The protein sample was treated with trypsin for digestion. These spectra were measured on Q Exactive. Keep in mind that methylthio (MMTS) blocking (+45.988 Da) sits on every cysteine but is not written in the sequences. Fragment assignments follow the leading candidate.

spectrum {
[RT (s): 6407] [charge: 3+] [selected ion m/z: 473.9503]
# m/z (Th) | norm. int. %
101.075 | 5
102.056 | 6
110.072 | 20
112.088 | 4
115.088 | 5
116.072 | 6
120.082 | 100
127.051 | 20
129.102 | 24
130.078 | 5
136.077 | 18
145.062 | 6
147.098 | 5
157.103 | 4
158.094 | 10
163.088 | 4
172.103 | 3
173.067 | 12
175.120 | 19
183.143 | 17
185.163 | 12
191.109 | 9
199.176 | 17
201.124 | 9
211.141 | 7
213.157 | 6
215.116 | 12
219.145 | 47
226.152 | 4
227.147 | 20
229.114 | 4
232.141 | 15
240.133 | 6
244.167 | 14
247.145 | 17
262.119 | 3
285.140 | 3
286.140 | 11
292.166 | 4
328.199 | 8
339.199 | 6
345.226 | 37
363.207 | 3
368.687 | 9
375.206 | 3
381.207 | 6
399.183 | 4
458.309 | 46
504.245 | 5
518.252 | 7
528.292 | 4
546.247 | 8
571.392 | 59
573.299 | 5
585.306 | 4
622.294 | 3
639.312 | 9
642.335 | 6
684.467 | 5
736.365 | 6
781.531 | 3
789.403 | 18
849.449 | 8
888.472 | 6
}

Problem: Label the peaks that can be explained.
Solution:
- 175.120: y1 +R
- 232.141: y2 +G
- 345.226: y3 +L
- 458.309: y4 +L
- 571.392: y5 +L
- 781.531: y7 +PI
- 292.166: b2 +YK
- 363.207: b3 +A
- 639.312: b5 +FE
- 736.365: b6 +P
- 368.687: b6++
- 849.449: b7 +I
- 158.094: y1-NH3
- 215.116: y2-NH3
- 328.199: y3-NH3
- 622.294: b5-NH3
- 102.056: imm(E)
- 112.088: imm(R-NH3)
- 120.082: imm(F)
- 136.077: imm(Y)

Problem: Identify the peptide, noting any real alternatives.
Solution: YKAFEPILLLGR
ID confidence: very high, 99%